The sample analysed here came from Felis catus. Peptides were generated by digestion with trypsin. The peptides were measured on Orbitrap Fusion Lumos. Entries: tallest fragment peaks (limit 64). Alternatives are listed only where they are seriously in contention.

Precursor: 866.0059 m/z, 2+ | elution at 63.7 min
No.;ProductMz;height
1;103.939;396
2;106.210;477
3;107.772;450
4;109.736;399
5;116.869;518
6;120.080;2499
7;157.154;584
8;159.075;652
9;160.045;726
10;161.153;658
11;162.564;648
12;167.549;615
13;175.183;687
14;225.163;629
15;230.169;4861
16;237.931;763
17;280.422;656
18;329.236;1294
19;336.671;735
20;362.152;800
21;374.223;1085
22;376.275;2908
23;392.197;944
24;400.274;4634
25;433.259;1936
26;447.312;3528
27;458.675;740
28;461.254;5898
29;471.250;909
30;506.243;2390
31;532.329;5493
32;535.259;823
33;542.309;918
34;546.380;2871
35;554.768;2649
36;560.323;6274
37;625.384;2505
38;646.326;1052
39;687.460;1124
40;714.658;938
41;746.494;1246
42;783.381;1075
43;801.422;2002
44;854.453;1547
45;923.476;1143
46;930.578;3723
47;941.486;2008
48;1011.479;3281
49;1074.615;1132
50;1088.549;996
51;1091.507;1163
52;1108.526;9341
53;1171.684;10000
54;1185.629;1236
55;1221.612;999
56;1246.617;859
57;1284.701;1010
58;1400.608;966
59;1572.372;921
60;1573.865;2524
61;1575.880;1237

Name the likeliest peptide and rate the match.
- [TMT6plex]-GSSVPGSPSSIVAK[TMT6plex] (confident, 99%)

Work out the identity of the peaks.
376.28 (y1), 447.31 (y2), 546.38 (y3), 746.49 (y5), 930.58 (y7), 1171.68 (y10), 374.22 (b2), 461.25 (b3), 560.32 (b4), 801.42 (b7), 1185.63 (b11), 1284.70 (b12), 542.31 (b4-H2O), 433.26 (a3), 532.33 (a4), 230.17 (tag ion)

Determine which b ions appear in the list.
b2, b3, b4, b7, b11 and b12.

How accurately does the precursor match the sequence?
m/z (calc) = 866.0063; error = -0.4 ppm.

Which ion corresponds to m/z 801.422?
mz=801.422; ion=b7; description=the first 7 residues (GSSVPGS), charge 1+